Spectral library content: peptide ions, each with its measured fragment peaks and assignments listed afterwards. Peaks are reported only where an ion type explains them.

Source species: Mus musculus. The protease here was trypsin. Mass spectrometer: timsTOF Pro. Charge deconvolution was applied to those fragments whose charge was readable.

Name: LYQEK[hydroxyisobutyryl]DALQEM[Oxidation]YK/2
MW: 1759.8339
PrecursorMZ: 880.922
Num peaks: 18
405.212 17 b3
534.251 10 b4
568.241 12 y4-H2O
586.252 42 y4
714.319 22 y5
748.379 27 b5
827.394 42 y6
863.407 13 b6
872.418 13 prec-NH3^2
898.432 36 y7
934.453 13 b7
949.462 13 y8-CH4SO
1013.468 23 y8
1227.584 18 y9
1466.683 35 y11-H2O
1484.692 93 y11
1647.754 32 y12
1760.836 999 prec
Confidence: 90%

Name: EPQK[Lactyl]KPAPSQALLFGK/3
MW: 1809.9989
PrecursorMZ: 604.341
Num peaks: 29
329.185 29 internal-QK[Lactyl]
337.149 91 b3-H2O
351.204 65 y3
381.711 56 b6-H2O^2
464.282 42 y4
465.764 37 b8-H2O^2
516.299 22 y10^2
528.974 118 y14^3
537.268 106 b4-H2O
555.287 36 b4
577.369 110 y5
608.819 34 b11-H2O^2
648.408 198 y6
776.475 42 y7
783.948 28 y14-H2O^2
792.952 25 y14^2
833.451 470 b7-H2O
863.510 72 y8
943.518 16 y9-NH3
960.552 501 y9
1017.532 38 b9-H2O
1128.654 67 y11
1145.592 84 b10-H2O
1217.613 24 b11-NH3
1256.741 367 y12
1329.722 236 b12-H2O
1456.862 229 y13
1681.956 87 y15
1811.014 999 prec
Confidence: 90%

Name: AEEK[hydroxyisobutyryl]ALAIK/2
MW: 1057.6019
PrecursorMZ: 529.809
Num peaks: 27
259.093 20 internal-EE
260.193 53 y2
331.238 107 y3
397.209 19 internal-EK[hydroxyisobutyryl]A-H2O
415.223 13 internal-EK[hydroxyisobutyryl]A
444.317 110 y4
473.228 18 internal-EEK[hydroxyisobutyryl]
485.286 34 y8-H2O^2
485.784 57 y8-NH3^2
494.291 77 y8^2
515.356 336 y5
516.265 27 a4
526.252 63 b4-H2O
544.266 33 b4
587.303 10 a5
615.301 86 b5
710.370 20 b6-H2O
728.389 84 b6
729.489 283 y6
771.421 14 a7
781.422 13 b7-H2O
799.417 34 b7
840.513 99 y7-H2O
858.529 999 y7
969.562 11 y8-H2O
987.573 79 y8
1058.609 548 prec
Confidence: 90%